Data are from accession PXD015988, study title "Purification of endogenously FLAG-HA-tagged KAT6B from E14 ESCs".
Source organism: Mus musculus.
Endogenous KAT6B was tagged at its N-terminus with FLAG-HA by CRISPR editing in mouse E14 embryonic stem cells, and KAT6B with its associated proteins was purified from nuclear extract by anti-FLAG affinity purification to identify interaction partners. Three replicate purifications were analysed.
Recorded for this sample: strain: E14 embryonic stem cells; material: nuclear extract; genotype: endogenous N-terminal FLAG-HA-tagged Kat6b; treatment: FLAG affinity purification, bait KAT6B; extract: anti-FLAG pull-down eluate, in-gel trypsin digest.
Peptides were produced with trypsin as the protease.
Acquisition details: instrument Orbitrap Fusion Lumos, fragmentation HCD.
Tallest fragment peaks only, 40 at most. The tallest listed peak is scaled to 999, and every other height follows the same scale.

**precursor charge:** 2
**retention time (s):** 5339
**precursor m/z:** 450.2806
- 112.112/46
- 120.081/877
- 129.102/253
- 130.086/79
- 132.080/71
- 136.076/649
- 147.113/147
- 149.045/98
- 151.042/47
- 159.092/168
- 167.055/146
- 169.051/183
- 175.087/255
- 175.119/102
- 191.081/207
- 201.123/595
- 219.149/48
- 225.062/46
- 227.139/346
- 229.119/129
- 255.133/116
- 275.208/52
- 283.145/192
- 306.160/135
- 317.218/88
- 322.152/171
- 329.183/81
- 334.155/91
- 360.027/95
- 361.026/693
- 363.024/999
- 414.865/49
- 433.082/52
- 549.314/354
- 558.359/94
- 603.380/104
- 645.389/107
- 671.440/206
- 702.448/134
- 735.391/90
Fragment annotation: 147.113 -> y1; 317.218 -> y3; 558.359 -> y5; 671.440 -> y6; 229.119 -> b2; 129.102 -> y1-H2O; 130.086 -> y1-NH3; 201.123 -> a2
Top candidate: DILLQGLK
Chance of being right: 98%
Theoretical neutral mass: 898.5488 Da | Error: -2.4 ppm | Cleavages seen: 4 of 7 | Organism: Mus musculus | Order taken from the database: D1-I2, L4-Q5, G6-L7